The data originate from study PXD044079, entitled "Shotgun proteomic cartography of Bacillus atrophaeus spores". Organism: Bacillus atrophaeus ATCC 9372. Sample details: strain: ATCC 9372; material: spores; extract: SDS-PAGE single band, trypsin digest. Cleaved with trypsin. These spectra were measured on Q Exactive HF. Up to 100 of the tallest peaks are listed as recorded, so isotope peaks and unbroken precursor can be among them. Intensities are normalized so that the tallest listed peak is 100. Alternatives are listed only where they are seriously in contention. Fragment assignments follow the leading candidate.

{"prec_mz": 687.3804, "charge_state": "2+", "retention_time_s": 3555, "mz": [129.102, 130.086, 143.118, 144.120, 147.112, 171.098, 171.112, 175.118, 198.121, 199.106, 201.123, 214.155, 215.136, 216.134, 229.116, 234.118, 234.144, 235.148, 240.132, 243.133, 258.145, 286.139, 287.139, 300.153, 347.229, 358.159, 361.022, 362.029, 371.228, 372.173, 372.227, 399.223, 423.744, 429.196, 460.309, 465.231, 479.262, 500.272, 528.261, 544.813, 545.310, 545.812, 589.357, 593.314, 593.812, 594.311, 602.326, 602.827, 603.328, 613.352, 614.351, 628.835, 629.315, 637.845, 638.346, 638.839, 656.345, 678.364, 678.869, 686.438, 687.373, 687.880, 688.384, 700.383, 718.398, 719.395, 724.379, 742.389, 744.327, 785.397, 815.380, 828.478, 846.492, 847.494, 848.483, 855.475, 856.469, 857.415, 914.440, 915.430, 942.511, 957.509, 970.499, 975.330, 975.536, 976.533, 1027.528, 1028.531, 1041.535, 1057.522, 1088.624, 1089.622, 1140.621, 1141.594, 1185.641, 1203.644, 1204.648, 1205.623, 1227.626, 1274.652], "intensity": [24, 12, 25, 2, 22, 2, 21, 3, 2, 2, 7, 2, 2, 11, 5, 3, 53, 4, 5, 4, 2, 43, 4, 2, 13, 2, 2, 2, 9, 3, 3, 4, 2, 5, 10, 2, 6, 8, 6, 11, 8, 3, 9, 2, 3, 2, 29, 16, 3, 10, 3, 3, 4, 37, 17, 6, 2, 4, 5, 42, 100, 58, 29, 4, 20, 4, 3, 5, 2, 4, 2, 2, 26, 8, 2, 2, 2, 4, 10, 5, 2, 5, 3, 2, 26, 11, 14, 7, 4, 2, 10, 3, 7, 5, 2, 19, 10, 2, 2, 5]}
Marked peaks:
- 147.112: y1 +K
- 234.144: y2 +S
- 347.229: y3 +L
- 460.309: y4 +L
- 589.357: y5 +E
- 718.398: y6 +E
- 846.492: y7 +K
- 975.536: y8 +E
- 1088.624: y9 +L
- 544.813: y9^2
- 1203.644: y10 +D
- 602.326: y10^2
- 637.845: y11^2 +A
- 171.112: b2 +VA
- 286.139: b3 +D
- 399.223: b4 +L
- 528.261: b5 +E
- 785.397: b7 +KE
- 914.440: b8 +E
- 1027.528: b9 +L
- 1140.621: b10 +L
- 129.102: y1-H2O
- 130.086: y1-NH3
- 216.134: y2-H2O
- 700.383: y6-H2O
- 828.478: y7-H2O
- 479.262: y8-H2O^2
- 1185.641: y10-H2O
- 593.812: y10-NH3^2
- 628.835: y11-H2O^2
- 143.118: a2
- 258.145: a3
- 371.228: a4
- 500.272: a5
- 678.869: prec-NH3^2
- 687.373: prec^2
- 201.123: int. LS
- 215.136: int. LE-CO
- 229.116: int. DL
- 243.133: int. LE
- 300.153: int. ADL
- 358.159: int. DLE
- 372.173: int. EEL
- 429.196: int. ADLE
- 144.120: a2 iso1
- 235.148: y2 iso1
- 545.310: y9^2 iso1
- 545.812: y9^2 iso2
- 594.311: y10-NH3^2 iso1
- 602.827: y10^2 iso1
- 603.328: y10^2 iso2
- 638.346: y11^2 iso1
- 687.880: prec^2 iso1
- 688.384: prec^2 iso2
- 719.395: y6 iso1
- 847.494: y7 iso1
- 976.533: y8 iso1
- 1028.531: b9 iso1
- 1089.622: y9 iso1
- 1204.648: y10 iso1
Peptide matches:
#1 VADLEKEELLSK (99%)
Calculated mass: 1372.7450 Da; Error: +0.9 ppm; Share of listed intensity explained: 83%; Bond coverage: 11 of 11; Protein's organism: Bacillus atrophaeus; Precursor neutral mass: 1372.746 Da; Order not shown by the fragments: none